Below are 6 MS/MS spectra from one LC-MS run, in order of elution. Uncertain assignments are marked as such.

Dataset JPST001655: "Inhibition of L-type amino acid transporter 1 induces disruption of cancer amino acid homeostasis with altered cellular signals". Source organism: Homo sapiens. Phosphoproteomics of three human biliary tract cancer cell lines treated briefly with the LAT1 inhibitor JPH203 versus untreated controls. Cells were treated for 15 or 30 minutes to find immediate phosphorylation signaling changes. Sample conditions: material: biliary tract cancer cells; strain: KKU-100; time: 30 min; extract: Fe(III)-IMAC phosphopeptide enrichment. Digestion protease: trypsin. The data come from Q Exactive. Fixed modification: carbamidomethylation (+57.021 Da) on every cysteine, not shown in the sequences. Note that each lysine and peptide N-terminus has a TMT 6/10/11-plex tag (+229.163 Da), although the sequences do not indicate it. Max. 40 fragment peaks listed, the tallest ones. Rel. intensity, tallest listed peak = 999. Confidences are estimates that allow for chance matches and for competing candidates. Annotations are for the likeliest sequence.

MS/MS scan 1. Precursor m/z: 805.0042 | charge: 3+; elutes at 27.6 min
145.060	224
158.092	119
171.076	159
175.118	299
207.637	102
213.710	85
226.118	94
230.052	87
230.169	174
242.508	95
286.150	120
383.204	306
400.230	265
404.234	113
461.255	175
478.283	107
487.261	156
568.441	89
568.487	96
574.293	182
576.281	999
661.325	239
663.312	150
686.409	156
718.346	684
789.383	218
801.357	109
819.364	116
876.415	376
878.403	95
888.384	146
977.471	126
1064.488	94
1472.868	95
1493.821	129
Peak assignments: 175.118 -> y1 +R | 400.230 -> y4 +PGA | 487.261 -> y5 +S | 574.293 -> y6 +S | 661.325 -> y7 +S | 718.346 -> y8 +G | 789.383 -> y9 +A | 876.415 -> y10 +S | 977.471 -> y11 +T | 1064.488 -> y12 +S | 404.234 -> b2 +SS | 461.255 -> b3 +G | 576.281 -> b4 +N[Deamidated] | 158.092 -> y1-17 | 286.150 -> y3-17 | 383.204 -> y4-17 | 819.364 -> b7-98 | 145.060 -> int SG | 226.118 -> int PGA | 230.169 -> cleaved tag
First choice: SSGN[Deamidated]S[Phospho]SSSGSGSGSTSAGSSSPGAR (highly likely, 90%)
Mods: deamidation on N4 and phosphorylation on S5
Theoretical neutral mass: 2411.9877 Da
Protein's organism: Homo sapiens

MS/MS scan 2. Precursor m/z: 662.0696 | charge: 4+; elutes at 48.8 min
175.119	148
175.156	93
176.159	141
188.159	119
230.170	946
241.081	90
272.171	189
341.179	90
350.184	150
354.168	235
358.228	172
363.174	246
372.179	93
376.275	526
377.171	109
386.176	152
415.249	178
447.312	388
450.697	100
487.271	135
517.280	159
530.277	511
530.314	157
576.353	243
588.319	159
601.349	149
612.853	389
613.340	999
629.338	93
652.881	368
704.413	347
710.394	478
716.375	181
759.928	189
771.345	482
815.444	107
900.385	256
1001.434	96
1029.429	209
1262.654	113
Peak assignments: 376.275 -> y1 +K | 447.312 -> y2 +A | 576.353 -> y3 +E | 704.413 -> y5 +GA | 652.881 -> y9(2+) | 710.394 -> y10(2+) +D | 759.928 -> y11(2+) +V | 358.228 -> b2 +GA | 415.249 -> b3 +G | 530.277 -> b4 +D | 815.444 -> y12-18(2+) | 771.345 -> b7-98 | 900.385 -> b8-98 | 1029.429 -> b9-98 | 530.314 -> int DGK | 601.349 -> int DGKA | 230.170 -> cleaved tag
First choice: GAGDGS[Phospho]DEEVDGKADGAEAK (almost certain, 99%)
Mods: phosphorylation on S6
Theoretical neutral mass: 2644.2474 Da
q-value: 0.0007
Protein's organism: Homo sapiens

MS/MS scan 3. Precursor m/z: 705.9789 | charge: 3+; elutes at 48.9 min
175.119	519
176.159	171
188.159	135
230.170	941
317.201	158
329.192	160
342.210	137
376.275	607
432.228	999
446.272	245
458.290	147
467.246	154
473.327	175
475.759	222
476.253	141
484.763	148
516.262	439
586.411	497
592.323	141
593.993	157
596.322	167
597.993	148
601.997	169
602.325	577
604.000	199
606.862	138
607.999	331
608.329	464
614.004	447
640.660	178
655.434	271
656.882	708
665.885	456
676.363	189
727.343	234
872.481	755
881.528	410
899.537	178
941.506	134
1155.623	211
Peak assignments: 175.119 -> y1 +R | 446.272 -> y4 +LAS | 676.363 -> y6 +TE | 872.481 -> y8 +PV | 941.506 -> y9-98 | 230.170 -> cleaved tag
First choice: GGRS[Phospho]RSS[Phospho]S[Phospho]PVTELASR (less likely, 35%) or GGRSRS[Phospho]S[Phospho]S[Phospho]PVTELASR (less likely, 30%) or GGRS[Phospho]RS[Phospho]SS[Phospho]PVTELASR (less likely, 10%)
These differ only in where the modification sits.

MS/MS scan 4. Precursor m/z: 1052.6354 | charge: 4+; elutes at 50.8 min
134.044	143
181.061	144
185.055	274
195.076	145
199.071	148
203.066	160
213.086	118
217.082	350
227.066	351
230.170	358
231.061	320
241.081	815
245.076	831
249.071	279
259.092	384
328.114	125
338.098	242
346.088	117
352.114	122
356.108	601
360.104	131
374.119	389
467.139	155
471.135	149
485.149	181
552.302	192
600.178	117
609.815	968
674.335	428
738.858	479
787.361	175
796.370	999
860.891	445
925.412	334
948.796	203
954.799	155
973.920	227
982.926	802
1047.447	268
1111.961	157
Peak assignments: 134.044 -> y1 +D | 249.071 -> y2 +D | 552.302 -> b5(2+) | 609.815 -> b6(2+) +D | 674.335 -> b7(2+) +E | 738.858 -> b8(2+) +E | 796.370 -> b9(2+) +D | 860.891 -> b10(2+) +E | 925.412 -> b11(2+) +E | 982.926 -> b12(2+) +D | 1047.447 -> b13(2+) +E | 1111.961 -> b14(2+) +E | 231.061 -> y2-18 | 346.088 -> y3-18 | 787.361 -> b9-18(2+) | 973.920 -> b12-18(2+) | 217.082 -> int ED-28 | 227.066 -> int ED-18 | 241.081 -> int EE-18 | 245.076 -> int ED | 259.092 -> int EE | 356.108 -> int EED-18 | 360.104 -> int DED | 374.119 -> int EED | 230.170 -> cleaved tag
First choice: KEEEEDEEDEEDEEEEEDEEDEDEEEDDDD (highly likely, 90%)
Mods: only the fixed ones
Theoretical neutral mass: 4206.5101 Da
Protein's organism: Homo sapiens

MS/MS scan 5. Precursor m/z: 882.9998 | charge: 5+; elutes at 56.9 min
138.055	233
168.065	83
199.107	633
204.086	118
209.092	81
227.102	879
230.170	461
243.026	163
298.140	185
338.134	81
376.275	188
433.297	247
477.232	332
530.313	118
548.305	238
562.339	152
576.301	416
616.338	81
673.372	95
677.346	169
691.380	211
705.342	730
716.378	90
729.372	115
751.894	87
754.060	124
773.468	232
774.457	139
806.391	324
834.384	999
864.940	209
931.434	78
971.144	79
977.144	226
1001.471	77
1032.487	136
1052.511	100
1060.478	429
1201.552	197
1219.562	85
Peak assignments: 376.275 -> y1 +K | 433.297 -> y2 +G | 562.339 -> y3 +E | 691.380 -> y4 +E | 477.232 -> b2 +SC | 576.301 -> b3 +V | 705.342 -> b4 +E | 834.384 -> b5 +E | 931.434 -> b6 +P | 1060.478 -> b7 +E | 673.372 -> y4-18 | 1219.562 -> y16-17(2+) | 548.305 -> a3 | 677.346 -> a4 | 806.391 -> a5 | 1032.487 -> a7 | 199.107 -> int EP-28 | 209.092 -> int EP-18 | 227.102 -> int EP | 298.140 -> int PEA | 530.313 -> int GDK | 230.170 -> cleaved tag
First choice: SCVEEPEPEPEAAEGDGDKKGNAEGS[Phospho]S[Phospho]DEEGK via the M+1 peak (more likely than not, 80%) or SCVEEPEPEPEAAEGDGDKKGN[Deamidated]AEGS[Phospho]S[Phospho]DEEGK (less likely, 10%)
Either deamidation, or the instrument picked a heavier isotope.
Protein's organism: Homo sapiens

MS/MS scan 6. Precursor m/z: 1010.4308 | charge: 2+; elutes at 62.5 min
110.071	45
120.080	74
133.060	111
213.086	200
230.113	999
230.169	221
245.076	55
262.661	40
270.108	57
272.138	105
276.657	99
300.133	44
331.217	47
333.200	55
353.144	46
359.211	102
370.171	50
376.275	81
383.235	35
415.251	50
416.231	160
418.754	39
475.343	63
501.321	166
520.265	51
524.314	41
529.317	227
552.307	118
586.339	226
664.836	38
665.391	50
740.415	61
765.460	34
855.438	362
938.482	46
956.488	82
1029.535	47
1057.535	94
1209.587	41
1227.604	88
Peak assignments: 133.060 -> y1 +N | 230.113 -> y2 +P | 359.211 -> b1 +E | 416.231 -> b2 +G | 529.317 -> b3 +L | 586.339 -> b4 +G | 740.415 -> b6 +PG | 855.438 -> b7 +D | 956.488 -> b8 +T | 1057.535 -> b9 +T | 213.086 -> y2-17 | 370.171 -> y4-98 | 938.482 -> b8-18 | 1227.604 -> b11-18 | 331.217 -> a1 | 501.321 -> a3 | 1029.535 -> a9 | 270.108 -> int PGD | 120.080 -> F immonium | 230.169 -> cleaved tag
First choice: EGLGPGDTTSTFCGT[Phospho]PN (about even, 55%) or EGLGPGDTTS[Phospho]TFCGTPN (less likely, 25%) or EGLGPGDTTST[Phospho]FCGTPN (less likely, 15%)
These differ only in where the modification sits.
Protein's organism: Homo sapiens